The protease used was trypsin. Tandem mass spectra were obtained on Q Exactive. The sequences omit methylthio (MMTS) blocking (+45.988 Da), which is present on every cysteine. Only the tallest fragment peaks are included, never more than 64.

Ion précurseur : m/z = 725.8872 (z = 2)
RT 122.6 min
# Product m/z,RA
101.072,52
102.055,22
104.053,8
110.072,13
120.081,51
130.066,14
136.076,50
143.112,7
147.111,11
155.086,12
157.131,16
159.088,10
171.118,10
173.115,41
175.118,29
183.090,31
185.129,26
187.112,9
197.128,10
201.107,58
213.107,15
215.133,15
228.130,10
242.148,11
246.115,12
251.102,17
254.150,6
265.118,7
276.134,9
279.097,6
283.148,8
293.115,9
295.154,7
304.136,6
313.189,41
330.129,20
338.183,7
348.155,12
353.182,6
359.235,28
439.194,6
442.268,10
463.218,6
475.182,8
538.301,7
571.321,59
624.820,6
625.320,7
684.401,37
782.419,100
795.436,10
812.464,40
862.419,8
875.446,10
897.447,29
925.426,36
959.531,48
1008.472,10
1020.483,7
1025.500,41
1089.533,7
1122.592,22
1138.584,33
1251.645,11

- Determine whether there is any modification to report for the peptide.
  No, there is none to report.

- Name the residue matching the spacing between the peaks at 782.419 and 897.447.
  Delta = 115.028; match: aspartate (D) (residue mass 115.027).

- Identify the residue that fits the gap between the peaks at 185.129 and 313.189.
  For a gap of 128.060, the match is glutamine (Q), with residue mass 128.059.

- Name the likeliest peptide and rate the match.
  LAQLQDPFSLYR
Match confidence: 0.99

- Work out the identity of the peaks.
  imm(Q) (101.072); imm(F) (120.081); imm(Y) (136.076); a2 (157.131); y1 (175.118); b2 (185.129); b3 (313.189); y2 (338.183); y4 (538.301); y10-H2O++ (624.820); y10-NH3++ (625.320); y6 (782.419); y7 (897.447); y8-NH3 (1008.472); y8 (1025.500); y9 (1138.584)
Further peaks fit a co-eluting peptide: EAEYFQLPDLAR (2+, m/z 726.36): b3 (330.129); y5 (571.321); y6 (684.401); y7 (812.464); y8 (959.531); y9 (1122.592); y10 (1251.645)